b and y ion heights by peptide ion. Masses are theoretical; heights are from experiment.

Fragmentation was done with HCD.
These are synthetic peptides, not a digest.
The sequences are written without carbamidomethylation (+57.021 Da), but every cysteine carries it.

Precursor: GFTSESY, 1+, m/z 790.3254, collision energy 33
182.081	59	y1
205.097	100	b2
269.113	100	y2
306.145	75	b3
393.177	24	b4
398.156	6	y3
485.188	6	y4
522.219	8	b5
609.251	6	b6

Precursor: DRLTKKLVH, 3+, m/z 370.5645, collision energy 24
156.077	100	y1
248.666	30	y4++
255.145	20	y2
272.135	11	b2
307.685	3	b5++
312.713	9	y5++
368.229	46	y3
371.732	50	b6++
385.219	14	b3
419.779	9	y7++
428.274	18	b7++
477.808	45	b8++
486.267	38	b4
496.324	43	y4
614.362	45	b5
624.419	4	y5
742.457	2	b6

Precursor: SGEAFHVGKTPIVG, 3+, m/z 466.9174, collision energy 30
145.061	100	b2
175.108	73	y2
274.103	37	b3
315.138	5	b6++
345.140	13	b4
385.245	35	y4
454.272	43	y9++
457.230	7	b9++
486.292	8	y5
507.754	14	b10++
527.806	16	y10++
556.280	17	b11++
563.324	34	y11++
612.822	13	b12++
627.846	30	y12++
629.268	14	b6
656.356	65	y13++
671.409	41	y7
728.336	9	b7
770.477	25	y8
907.536	12	y9
913.453	8	b9
1014.500	9	b10

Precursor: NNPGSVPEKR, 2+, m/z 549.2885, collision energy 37
175.119	25	y1
229.093	25	b2
303.214	30	y2
326.146	3	b3
386.719	4	y7++
432.257	2	y3
435.246	49	y8++
492.267	1	y9++
529.309	64	y4
628.378	12	y5
715.410	18	y6
772.431	44	y7
869.484	100	y8

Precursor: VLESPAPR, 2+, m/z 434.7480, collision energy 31
175.119	5	y1
213.160	37	b2
220.634	4	y4++
272.172	10	y2
328.672	1	y6++
342.202	8	b3
343.209	5	y3
429.234	2	b4
440.262	100	y4
527.294	35	y5
656.336	49	y6
769.420	13	y7

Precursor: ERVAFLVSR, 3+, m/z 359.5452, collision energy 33
175.119	50	y1
262.151	53	y2
286.151	20	b2
361.219	100	y3
385.219	14	b3
456.257	54	b4
474.303	38	y4
603.325	55	b5
621.372	4	y5
716.409	9	b6